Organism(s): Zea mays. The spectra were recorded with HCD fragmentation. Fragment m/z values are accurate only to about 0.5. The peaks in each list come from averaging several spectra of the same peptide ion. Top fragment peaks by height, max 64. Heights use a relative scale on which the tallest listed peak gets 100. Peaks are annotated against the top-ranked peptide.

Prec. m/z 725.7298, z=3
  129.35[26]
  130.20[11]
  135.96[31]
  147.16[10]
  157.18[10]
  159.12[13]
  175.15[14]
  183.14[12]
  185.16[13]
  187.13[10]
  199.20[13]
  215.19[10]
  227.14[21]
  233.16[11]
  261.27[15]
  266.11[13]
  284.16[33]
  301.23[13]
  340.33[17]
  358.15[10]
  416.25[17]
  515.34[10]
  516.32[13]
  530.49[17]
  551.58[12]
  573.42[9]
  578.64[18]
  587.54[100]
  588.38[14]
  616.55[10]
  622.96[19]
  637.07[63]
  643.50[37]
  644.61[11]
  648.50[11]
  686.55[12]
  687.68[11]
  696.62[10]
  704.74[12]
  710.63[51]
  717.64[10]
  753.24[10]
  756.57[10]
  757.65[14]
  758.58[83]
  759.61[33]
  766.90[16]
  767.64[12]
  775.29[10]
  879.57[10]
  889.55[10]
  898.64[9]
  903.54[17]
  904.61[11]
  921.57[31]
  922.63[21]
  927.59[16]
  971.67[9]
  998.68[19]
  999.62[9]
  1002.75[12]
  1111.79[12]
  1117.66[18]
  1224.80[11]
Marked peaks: 147.16 (y1 +K), 284.16 (y2 +H), 756.57 (y6), 903.54 (y7 +F), 1002.75 (y8 +V), 1117.66 (y9 +D), 530.49 (b4), 758.58 (b6 +LD), 921.57 (b7 +Y), 587.54 (b9^2 +HD), 637.07 (b10^2 +V), 710.63 (b11^2 +F), 643.50 (b5 or y5), 766.90 (y12^2 or b12^2), 759.61 (b6 13C), 904.61 (y7 13C), 922.63 (b7 13C)
Top candidate: RLFILDYHDVFLPYVHK
Reliability: 0.99
Close rivals: none
Intensity explained: 48%